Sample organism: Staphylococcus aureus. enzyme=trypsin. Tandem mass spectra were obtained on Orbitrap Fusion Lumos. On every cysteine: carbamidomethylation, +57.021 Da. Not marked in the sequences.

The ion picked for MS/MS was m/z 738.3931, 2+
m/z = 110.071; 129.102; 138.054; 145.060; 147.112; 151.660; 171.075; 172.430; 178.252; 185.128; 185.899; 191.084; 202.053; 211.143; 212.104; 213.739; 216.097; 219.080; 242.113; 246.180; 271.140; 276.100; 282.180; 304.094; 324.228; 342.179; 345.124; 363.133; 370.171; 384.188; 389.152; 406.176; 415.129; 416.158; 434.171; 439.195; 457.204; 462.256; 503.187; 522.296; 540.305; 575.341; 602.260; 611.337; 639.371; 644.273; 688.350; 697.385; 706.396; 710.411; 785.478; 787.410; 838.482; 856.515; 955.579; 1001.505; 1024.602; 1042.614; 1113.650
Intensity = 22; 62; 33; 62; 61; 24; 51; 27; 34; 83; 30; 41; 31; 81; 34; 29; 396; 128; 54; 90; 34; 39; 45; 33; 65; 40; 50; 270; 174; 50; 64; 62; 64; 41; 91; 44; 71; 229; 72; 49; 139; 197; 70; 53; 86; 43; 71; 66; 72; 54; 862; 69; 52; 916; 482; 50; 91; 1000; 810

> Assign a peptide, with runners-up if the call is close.
SGAM(ox)ASVAPIISEVK
Estimated confidence: very strong

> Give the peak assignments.
147.112: y_1
246.180: y_2
462.256: y_4
575.341: y_5
785.478: y_7
856.515: y_8
955.579: y_9
1042.614: y_10
1113.650: y_11
145.060: b_2
216.097: b_3
363.133: b_4
434.171: b_5
129.102: y_1-H2O
1024.602: y_10-H2O
345.124: b_4-H2O
370.171: b_5-CH4SO
416.158: b_5-H2O
457.204: b_6-CH4SO
503.187: b_6-H2O
602.260: b_7-H2O
406.176: a_5
706.396: precursor-CH4SO²⁺
191.084: int AM(ox)-CO
211.143: int PI
219.080: int AM(ox)
276.100: int GAM(ox)
282.180: int API
324.228: int PII
540.305: int PIISE
639.371: int PIISEV

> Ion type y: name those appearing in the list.
y1, y2, y4, y5, y7, y8, y9, y10 and y11.

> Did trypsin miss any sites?
There are none.